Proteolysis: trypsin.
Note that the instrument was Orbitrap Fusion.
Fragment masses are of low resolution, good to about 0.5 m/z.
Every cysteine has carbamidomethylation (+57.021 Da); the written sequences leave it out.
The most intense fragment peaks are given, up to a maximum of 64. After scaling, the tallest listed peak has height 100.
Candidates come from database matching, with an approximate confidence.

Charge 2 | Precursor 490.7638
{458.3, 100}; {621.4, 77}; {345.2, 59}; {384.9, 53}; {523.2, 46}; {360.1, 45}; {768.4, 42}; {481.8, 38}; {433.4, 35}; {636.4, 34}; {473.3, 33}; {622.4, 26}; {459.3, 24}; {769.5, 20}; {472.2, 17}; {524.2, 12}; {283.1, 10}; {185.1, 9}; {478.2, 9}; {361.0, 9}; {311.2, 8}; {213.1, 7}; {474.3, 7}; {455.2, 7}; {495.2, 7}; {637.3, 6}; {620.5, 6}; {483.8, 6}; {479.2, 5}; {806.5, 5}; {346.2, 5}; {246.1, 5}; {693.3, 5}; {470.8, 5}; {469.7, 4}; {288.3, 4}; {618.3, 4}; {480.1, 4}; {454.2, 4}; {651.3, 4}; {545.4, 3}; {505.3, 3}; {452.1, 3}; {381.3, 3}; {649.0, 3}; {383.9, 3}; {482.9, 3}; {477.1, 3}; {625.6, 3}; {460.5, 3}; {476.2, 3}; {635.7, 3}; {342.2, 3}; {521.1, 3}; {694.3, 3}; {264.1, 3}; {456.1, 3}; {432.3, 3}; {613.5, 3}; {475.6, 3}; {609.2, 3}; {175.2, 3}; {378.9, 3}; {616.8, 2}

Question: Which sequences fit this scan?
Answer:
1. DPFYIGLR (99%)

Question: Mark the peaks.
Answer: 175.2 -> y1, 288.3 -> y2, 345.2 -> y3, 458.3 -> y4, 621.4 -> y5, 311.2 -> y5 2+, 768.4 -> y6, 384.9 -> y6 2+, 433.4 -> y7 2+, 213.1 -> b2, 360.1 -> b3, 523.2 -> b4, 636.4 -> b5, 693.3 -> b6, 806.5 -> b7, 342.2 -> b3-H2O, 505.3 -> b4-H2O, 618.3 -> b5-H2O, 185.1 -> a2, 495.2 -> a4, 481.8 -> precursor-H2O 2+, 361.0 -> b3 isotope, 459.3 -> y4 isotope, 524.2 -> b4 isotope, 622.4 -> y5 isotope, 637.3 -> b5 isotope, 694.3 -> b6 isotope, 769.5 -> y6 isotope

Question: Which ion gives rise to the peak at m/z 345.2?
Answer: m/z 345.2 is assigned as y3, that is, the last 3 residues (GLR), charge 1+.

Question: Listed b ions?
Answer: b2, b3, b4, b5, b6 and b7.

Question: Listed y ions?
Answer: y1, y2, y3, y4, y5, y6 and y7.

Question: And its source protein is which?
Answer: Malic enzyme (KP509_24G025200, A0A8T2RWA3), residues 349 to 356; the same sequence is also encoded elsewhere (other genes: 2).